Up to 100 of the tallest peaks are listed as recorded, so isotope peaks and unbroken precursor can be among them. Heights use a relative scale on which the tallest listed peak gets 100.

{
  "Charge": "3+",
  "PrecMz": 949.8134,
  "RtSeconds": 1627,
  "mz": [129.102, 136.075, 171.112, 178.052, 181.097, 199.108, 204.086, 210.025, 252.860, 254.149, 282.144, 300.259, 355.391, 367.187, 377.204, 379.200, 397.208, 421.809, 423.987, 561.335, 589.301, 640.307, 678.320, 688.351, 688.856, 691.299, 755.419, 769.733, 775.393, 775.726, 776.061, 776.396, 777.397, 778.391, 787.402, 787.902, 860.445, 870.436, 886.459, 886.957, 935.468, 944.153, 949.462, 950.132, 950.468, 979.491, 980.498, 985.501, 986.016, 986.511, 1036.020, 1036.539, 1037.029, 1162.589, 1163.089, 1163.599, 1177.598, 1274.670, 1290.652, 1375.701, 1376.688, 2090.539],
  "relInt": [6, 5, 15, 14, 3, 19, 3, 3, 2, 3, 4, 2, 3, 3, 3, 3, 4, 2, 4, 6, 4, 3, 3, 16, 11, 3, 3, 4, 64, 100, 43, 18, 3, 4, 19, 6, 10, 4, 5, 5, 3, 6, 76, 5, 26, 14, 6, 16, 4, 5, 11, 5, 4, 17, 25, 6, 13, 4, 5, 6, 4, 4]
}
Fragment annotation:
ion	m/z
y3	377.20
y9	979.49
y11	1177.60
y11^2	589.30
y13	1375.70
y13^2	688.35
y15^2	787.40
y17^2	886.46
y19^2	985.50
y20^2	1036.02
y1-18	129.10
y15-18^2	778.39
b3-18	254.15
b9-18	860.45
precursor-17^3	944.15
int TPTP	397.21
y13^2 iso1	688.86
y15^2 iso1	787.90
y17^2 iso1	886.96
y9 iso1	980.50
Peptide call: VTATTTTTTPTPTPTPTPTPTTTTTTEK (90%)
Elemental formula: C121H203N29O49; Theoretical neutral mass: 2846.4284 Da; Precursor error: -3.5 ppm; Matched intensity: 24%; Bonds covered: 8 of 27; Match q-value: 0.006; Order taken from the database: V1-T8, P10-T11, P12-T13, P14-T15, P16-T17, P18-T19, P20-T25, T26-K28

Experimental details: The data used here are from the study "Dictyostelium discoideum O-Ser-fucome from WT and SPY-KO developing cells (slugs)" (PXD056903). This one is from Dictyostelium discoideum. Anti-FOS antibody bead immunoprecipitation from CHAPS lysate, elution with methylfucoside in urea, reduction, alkylation, LysC/trypsin digestion, C18 cleanup; nanoLC 75 min gradient, Q Exactive Plus, stepped HCD, top 20. Sample conditions: strain: AX3; genotype: wild type; treatment: immunoprecipitation with anti-O-Ser-fucose antibody; extract: anti-FOS immunoprecipitate. Protease: trypsin. MS instrument: Q Exactive Plus | fragmentation: HCD.